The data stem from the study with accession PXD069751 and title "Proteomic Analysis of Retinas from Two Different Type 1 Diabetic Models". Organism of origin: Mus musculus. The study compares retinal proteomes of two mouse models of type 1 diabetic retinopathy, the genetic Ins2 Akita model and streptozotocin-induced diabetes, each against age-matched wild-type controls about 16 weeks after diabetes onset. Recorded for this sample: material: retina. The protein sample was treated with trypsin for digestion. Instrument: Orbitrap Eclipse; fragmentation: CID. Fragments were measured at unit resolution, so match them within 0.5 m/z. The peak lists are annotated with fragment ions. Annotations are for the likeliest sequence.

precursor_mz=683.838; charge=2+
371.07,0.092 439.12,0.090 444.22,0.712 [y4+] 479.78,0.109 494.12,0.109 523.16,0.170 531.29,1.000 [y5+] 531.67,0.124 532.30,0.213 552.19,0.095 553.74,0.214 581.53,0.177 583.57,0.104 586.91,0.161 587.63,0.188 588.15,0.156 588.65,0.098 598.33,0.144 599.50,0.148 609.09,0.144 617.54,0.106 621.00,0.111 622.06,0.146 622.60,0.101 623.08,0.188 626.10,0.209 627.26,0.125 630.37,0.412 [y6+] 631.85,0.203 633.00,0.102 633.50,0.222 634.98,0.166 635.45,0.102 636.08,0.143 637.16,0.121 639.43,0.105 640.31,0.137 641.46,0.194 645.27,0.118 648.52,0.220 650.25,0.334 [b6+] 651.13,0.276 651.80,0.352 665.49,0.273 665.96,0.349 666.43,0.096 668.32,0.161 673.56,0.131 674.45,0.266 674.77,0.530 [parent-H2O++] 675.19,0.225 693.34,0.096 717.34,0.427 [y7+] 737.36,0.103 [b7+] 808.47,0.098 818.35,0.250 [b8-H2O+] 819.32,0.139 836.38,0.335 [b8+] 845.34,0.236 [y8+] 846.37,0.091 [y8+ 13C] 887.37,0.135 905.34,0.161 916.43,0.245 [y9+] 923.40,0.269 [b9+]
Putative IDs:
  LSCFAQSVSPAEK	secure
Modified residues: none; Monoisotopic mass: 1365.6599 Da; Matched intensity: 38%; Bond coverage: 6 of 12; Protein match: Fascin (Fscn1, Q61553); Organism: Mus musculus; Residues whose order the peaks leave open: L1-F4, P10-K13